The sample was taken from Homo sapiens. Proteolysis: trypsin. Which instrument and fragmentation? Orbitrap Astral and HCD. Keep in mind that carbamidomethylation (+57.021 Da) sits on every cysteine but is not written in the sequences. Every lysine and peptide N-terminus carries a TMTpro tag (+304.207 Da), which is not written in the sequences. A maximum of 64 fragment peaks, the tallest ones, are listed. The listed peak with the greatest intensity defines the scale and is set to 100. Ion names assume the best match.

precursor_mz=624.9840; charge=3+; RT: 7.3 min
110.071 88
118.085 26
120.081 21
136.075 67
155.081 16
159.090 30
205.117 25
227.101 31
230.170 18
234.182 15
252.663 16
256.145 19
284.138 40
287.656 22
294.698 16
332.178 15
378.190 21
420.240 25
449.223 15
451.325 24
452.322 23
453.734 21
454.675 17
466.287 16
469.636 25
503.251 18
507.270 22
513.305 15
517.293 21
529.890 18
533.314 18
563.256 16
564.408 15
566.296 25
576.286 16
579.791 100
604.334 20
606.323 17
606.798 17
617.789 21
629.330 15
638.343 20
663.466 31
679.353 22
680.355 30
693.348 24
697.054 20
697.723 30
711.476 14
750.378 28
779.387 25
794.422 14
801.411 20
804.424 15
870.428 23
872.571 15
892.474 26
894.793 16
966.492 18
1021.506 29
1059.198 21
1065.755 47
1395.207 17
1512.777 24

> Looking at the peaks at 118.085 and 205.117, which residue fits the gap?
Gap: 87.032 | Match: serine (S) | Residue mass: 87.032

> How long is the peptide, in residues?
Number of residues: 14.

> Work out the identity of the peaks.
110.071 Imm-H, 118.085 y(1), 159.090 Imm-W, 205.117 y(2), 507.270 b(2), 576.286 b(3)-H2O, 579.791 b(8) 2+, 693.348 b(10) 2+, 779.387 b(5), 1021.506 b(7)

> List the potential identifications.
  SDSGQLEHVQPWSV: near certain

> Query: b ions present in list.
b2, b5, b7, b8 and b10.

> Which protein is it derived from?
ATP-dependent 6-phosphofructokinase, platelet type (PFKP, Q01813), residues 771 to 784.

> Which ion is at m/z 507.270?
Assignment for m/z 507.270: b(2), i.e. the first 2 residues (SD), charge 1+.

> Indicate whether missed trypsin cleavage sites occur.
None were missed.